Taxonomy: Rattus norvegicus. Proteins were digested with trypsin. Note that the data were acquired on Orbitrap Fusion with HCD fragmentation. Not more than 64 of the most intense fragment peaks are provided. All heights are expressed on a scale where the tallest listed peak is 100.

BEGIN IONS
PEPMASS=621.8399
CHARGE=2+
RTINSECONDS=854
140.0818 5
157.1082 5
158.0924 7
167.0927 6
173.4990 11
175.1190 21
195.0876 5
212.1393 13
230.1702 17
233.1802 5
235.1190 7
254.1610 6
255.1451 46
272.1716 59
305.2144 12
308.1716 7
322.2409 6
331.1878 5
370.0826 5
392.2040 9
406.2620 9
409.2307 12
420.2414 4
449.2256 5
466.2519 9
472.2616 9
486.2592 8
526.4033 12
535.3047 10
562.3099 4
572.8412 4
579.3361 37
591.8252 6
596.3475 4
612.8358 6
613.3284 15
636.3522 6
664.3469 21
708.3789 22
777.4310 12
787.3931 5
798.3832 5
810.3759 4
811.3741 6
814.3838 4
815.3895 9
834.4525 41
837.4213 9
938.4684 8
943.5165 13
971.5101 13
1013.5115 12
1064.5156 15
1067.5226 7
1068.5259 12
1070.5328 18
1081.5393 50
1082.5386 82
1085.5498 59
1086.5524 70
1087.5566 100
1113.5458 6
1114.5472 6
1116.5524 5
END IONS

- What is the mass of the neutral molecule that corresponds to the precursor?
  Neutral mass = 2 × (m/z − 1.00728) = 1241.665 Da.

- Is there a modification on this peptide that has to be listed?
  Yes; a TMTpro tag on the N-terminus.

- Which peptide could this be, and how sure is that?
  {"[+304.2071]-TEELGHPR": "99%"}

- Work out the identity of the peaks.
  [(175.12, "y1"), (272.17, "y2"), (409.23, "y3"), (466.25, "y4"), (579.34, "y5"), (708.38, "y6"), (837.42, "y7"), (406.26, "b1"), (535.30, "b2"), (664.35, "b3"), (777.43, "b4"), (834.45, "b5"), (971.51, "b6"), (486.26, "b6²⁺"), (157.11, "y1-H2O"), (158.09, "y1-NH3"), (254.16, "y2-H2O"), (255.15, "y2-NH3"), (392.20, "y3-NH3"), (449.23, "y4-NH3"), (562.31, "y5-NH3"), (636.35, "a3"), (943.52, "a6"), (612.84, "prec-H2O²⁺"), (613.33, "prec-NH3²⁺"), (308.17, "LGH internal"), (305.21, "cleaved tag")]

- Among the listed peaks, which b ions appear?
  b1, b2, b3, b4, b5 and b6.

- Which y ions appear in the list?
  y1, y2, y3, y4, y5, y6 and y7.

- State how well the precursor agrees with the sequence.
  Calc. m/z 621.8417, error -2.9 ppm.